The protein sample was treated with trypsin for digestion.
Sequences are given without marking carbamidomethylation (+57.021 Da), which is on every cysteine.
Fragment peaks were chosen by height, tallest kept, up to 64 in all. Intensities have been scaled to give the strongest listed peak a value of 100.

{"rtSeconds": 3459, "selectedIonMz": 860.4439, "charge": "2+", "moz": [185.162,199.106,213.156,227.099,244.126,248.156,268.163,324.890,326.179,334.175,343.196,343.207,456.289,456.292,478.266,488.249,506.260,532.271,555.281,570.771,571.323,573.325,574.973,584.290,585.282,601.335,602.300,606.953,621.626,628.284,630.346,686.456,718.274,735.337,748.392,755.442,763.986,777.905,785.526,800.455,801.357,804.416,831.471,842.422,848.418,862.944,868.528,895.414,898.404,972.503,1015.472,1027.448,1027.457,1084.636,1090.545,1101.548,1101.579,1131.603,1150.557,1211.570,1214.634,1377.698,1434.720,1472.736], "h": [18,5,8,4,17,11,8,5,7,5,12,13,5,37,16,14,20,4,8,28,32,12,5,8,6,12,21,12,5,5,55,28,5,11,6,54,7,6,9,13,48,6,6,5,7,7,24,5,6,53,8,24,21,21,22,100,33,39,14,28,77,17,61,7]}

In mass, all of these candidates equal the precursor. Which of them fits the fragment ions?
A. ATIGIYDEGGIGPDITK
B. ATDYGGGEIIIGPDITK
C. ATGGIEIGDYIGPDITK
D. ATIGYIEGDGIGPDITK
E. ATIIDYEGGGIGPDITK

D fits best.

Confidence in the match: 99%
Peaks accounted for: y5+ at 573.325 | y6+ +G at 630.346 | y8+ +GI at 800.455 | y10+ +GD at 972.503 | y11+ +E at 1101.548 | y12+ +I at 1214.634 | y13+ +Y at 1377.698 | y14+ +G at 1434.720 | b4+ at 343.196 | b5+ +Y at 506.260 | b7+ +IE at 748.392 | b11+ at 1090.545 | b15+ at 1472.736 | b3-H2O+ at 268.163 | b5-H2O+ at 488.249 | b6-H2O+ at 601.335 | a5+ at 478.266 | internal-IGY at 334.175